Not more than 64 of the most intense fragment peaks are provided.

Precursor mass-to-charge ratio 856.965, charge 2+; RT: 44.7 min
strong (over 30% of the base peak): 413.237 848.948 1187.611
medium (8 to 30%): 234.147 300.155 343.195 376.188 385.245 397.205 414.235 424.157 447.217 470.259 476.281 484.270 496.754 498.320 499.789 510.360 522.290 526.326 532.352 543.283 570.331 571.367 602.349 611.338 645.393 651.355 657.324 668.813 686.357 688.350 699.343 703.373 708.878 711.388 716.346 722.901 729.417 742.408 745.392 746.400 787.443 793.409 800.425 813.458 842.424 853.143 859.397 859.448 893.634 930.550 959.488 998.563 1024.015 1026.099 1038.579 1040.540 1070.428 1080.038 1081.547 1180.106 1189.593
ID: LLADIFNAPFTLYSK, firm, 99%
Theoretical neutral mass: 1711.9185 Da; Explained intensity: 31%; Backbone bonds with an ion: 8 of 14; Stretches of unproven order: L2-D4, A8-F10, T11-L12, S14-K15
Annotated peaks: 234.147 y2; 397.205 y3; 611.338 y5; 1040.540 y9; 1187.611 y10; 800.425 y14 2+; 413.237 b4; 526.326 b5; 787.443 b7; 385.245 a4; 300.155 int. LAD; 376.188 int. DIF

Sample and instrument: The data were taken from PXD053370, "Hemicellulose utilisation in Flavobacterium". The sample material stems from Flavobacterium sp. F52. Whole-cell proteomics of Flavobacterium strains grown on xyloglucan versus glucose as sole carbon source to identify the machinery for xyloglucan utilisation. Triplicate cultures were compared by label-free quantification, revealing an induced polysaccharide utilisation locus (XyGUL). Sample conditions: strain: DSM2064 (UW101); material: whole cells; medium: minimal A medium with glucose. Enzymatic digestion was performed using trypsin. The mass spectrometer was Orbitrap Fusion.